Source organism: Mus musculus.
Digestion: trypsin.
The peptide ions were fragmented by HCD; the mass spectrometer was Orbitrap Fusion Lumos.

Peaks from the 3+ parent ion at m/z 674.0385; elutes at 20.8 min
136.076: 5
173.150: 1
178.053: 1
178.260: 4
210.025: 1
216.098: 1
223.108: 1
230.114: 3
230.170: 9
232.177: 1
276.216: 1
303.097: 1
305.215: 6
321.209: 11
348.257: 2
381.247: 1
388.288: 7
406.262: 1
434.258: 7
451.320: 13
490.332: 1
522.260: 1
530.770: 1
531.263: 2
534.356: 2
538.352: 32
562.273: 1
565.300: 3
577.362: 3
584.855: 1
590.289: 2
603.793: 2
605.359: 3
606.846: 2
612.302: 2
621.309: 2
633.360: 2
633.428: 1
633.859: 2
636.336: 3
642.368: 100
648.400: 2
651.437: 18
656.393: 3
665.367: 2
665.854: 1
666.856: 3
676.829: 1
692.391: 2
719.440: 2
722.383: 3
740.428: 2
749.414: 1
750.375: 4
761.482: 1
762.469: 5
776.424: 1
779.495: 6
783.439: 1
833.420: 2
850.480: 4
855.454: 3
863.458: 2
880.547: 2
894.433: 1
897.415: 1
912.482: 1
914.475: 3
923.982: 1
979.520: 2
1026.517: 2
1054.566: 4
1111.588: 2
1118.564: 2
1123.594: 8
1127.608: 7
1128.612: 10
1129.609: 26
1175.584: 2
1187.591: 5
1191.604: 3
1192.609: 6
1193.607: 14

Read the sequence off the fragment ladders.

Precursor (3+) at m/z 674.0385: neutral mass 2019.094 Da.

We read the y series from the C-terminus, starting from water plus a proton (19.018):
y1 451.320: +432.302 = K(+304.21)
y2 538.352: +87.032 = S
y3 651.437: +113.085 = L/I
y4 779.495: +128.058 = Q
y5 880.547: +101.052 = T
The whole peptide (MH+) lies 1139.55 above the last y ion, matching a stretch that the mass alone does not identify

Reading the b ions from the N-terminus, with a proton (1.007) as the start:
b(n) 740.428: +739.421 = a stretch that the mass alone does not identify
b(n) 855.454: +115.026 = D
b(n) 912.482: +57.028 = G
b(n) 1026.517: +114.035 = N

b 1026.517 plus y 880.547 differs from the neutral mass plus two protons by 114.04 = N

So far the sequence reads [gap 739.421]DGNNTQLSK(tmtpro), with masses in place of the unread parts. Read L as L or I.

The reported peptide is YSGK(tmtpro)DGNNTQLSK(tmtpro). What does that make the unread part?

- YSGK(tmtpro): calculated 739.419, observed 739.421
Calculated mass 2019.088 Da; observed 2019.094 Da.

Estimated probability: 0.99
Fragment ions:
136.076 → imm(Y)
223.108 → a2
305.215 → tag ion
381.247 → y4-18^2
451.320 → y1
538.352 → y2
562.273 → b8-17^2
577.362 → SGK(tmtpro) internal
605.359 → GK(tmtpro)D internal
612.302 → b9-18^2
621.309 → b9^2
633.428 → y3-18
651.437 → y3
676.829 → b10-17^2
692.391 → SGK(tmtpro)D internal
740.428 → b4
761.482 → y4-18
762.469 → y4-17
779.495 → y4
855.454 → b5
880.547 → y5
912.482 → b6
1026.517 → b7